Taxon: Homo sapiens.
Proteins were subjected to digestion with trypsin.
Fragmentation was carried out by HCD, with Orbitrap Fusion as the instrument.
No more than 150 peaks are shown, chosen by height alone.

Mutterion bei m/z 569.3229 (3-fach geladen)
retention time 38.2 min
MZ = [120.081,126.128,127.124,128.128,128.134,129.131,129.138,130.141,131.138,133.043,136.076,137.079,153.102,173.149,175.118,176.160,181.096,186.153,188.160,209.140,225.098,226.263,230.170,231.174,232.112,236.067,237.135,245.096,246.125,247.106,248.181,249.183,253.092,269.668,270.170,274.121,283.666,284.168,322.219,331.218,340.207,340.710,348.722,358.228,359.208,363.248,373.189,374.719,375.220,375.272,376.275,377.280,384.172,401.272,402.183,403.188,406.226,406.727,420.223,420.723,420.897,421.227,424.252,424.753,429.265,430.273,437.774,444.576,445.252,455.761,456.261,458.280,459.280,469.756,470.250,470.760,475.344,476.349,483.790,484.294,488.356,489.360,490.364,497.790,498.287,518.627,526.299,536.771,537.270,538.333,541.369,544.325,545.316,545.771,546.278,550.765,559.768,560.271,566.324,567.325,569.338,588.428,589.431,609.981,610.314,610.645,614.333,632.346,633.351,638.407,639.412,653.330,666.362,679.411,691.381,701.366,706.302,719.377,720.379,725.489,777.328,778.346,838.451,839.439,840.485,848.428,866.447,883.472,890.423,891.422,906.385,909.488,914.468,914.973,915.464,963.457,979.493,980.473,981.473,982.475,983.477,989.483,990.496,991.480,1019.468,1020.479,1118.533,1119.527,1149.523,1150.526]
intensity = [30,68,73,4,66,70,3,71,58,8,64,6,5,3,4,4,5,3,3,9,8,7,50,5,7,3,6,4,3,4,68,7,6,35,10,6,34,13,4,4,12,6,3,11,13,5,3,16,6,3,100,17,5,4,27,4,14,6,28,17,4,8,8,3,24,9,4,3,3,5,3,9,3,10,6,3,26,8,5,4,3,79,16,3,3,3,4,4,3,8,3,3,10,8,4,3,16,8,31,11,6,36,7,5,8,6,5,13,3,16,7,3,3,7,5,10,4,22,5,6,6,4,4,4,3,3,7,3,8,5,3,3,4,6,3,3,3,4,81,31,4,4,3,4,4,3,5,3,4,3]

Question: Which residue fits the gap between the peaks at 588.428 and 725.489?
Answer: Spacing 137.061 -> histidine (H), residue mass 137.059.

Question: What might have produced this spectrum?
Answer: (tmt)-EVSSSFDHVIK(tmt)
P(correct): 0.99
Also possible: none

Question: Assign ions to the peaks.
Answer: 120.081 -> immonium F, 126.128 -> tag reporter, 127.124 -> tag reporter, 128.128 -> tag reporter, 128.134 -> tag reporter, 129.131 -> tag reporter, 129.138 -> tag reporter, 130.141 -> tag reporter, 131.138 -> tag reporter, 230.170 -> cleaved tag, 231.174 -> cleaved tag isotope, 331.218 -> a1, 363.248 -> y4 2+, 376.275 -> y1, 377.280 -> y1 isotope, 458.280 -> b2, 459.280 -> b2 isotope, 489.360 -> y2, 490.364 -> y2 isotope, 545.316 -> b3, 550.765 -> b8-H2O 2+, 559.768 -> b8 2+, 560.271 -> b8 2+ isotope, 588.428 -> y3, 589.431 -> y3 isotope, 614.333 -> b4-H2O, 632.346 -> b4, 633.351 -> b4 isotope, 691.381 -> a5, 701.366 -> b5-H2O, 719.377 -> b5, 720.379 -> b5 isotope, 725.489 -> y4, 838.451 -> a6, 848.428 -> b6-H2O, 866.447 -> b6, 963.457 -> b7-H2O, 981.473 -> b7, 982.475 -> b7 isotope, 983.477 -> b7 2nd isotope, 1118.533 -> b8, 1119.527 -> b8 isotope

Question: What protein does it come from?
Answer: Mitochondrial carrier homolog 2 (MTCH2, Q9Y6C9), residues 112 to 122.

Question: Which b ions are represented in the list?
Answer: b2, b3, b4, b5, b6, b7 and b8.